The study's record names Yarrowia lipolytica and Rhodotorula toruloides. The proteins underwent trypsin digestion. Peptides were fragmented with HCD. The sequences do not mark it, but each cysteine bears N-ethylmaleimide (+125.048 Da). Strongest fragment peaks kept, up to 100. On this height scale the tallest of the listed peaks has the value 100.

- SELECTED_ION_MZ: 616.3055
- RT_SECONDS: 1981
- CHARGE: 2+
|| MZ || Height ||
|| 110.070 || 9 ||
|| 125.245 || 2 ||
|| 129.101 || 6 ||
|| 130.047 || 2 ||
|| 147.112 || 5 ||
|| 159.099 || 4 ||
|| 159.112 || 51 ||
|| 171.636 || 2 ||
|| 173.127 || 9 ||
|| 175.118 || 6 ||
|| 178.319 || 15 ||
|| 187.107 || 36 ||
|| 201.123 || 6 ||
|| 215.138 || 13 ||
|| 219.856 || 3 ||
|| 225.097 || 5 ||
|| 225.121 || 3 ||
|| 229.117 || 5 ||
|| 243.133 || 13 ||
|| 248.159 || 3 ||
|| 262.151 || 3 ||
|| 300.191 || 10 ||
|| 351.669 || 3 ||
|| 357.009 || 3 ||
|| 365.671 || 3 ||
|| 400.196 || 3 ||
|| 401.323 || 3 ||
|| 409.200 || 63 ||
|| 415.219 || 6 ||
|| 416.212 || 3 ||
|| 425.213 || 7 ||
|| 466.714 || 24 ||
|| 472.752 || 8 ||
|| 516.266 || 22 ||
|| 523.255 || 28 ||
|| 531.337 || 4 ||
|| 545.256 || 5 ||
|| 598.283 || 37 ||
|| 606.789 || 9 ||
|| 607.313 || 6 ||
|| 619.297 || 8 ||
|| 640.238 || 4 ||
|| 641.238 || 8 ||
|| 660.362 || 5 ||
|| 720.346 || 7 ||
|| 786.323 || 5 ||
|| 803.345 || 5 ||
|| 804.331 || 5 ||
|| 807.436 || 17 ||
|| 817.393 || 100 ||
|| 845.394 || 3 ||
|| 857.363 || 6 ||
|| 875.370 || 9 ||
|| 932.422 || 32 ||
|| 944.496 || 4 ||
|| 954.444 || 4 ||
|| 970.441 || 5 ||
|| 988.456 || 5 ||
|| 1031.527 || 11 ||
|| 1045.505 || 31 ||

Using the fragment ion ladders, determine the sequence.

The precursor at m/z 616.3055, charge 2+, has a neutral mass of 1230.596 Da.

y ions: C-terminus first, starting mass water plus a proton (19.018):
y1 175.118: +156.100 = R
y2 262.151: +87.033 = S
y3 425.213: +163.062 = Y
y5 619.297: +194.084 = a gap that may be G + H (this step gives no order)
y6 720.346: +101.049 = T
y7 817.393: +97.047 = P
y8 932.422: +115.029 = D
y9 1045.505: +113.083 = L/I
Subtract the last y ion from the whole peptide (MH+): 186.10 = a gap that may be W, or S + V (this step gives no order)

b ladder (N-terminus first), start = proton (1.007):
b2 187.107: +186.100 = a gap that may be S + V (this step gives no order)
b3 300.191: +113.084 = L/I
b4 415.219: +115.028 = D

The steps fix [186.100 Da]LDPT[194.084 Da]YSR, where a mass stands for residues that they leave open. L stands for leucine or isoleucine, which have the same mass.

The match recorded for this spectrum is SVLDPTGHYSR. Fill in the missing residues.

186.100: SV, 186.100 by calculation
194.084: GH, 194.080 by calculation
Peptide mass: 1230.599 Da (calculated).

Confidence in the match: almost certain, 99%
Ion assignments: 175.118: y1 | 262.151: y2 | 425.213: y3 | 619.297: y5 | 720.346: y6 | 817.393: y7 | 409.200: y7++ | 932.422: y8 | 466.714: y8++ | 1045.505: y9 | 523.255: y9++ | 187.107: b2 | 300.191: b3 | 415.219: b4 | 351.669: y6-H2O++ | 400.196: y7-H2O++ | 159.112: a2 | 229.117: internal LD | 110.070: imm. H
Likely interfering peptide: TVSHFETIAAR (2+), giving 201.123: b2 | 660.362: y6 | 807.436: y7 | 944.496: y8 | 1031.527: y9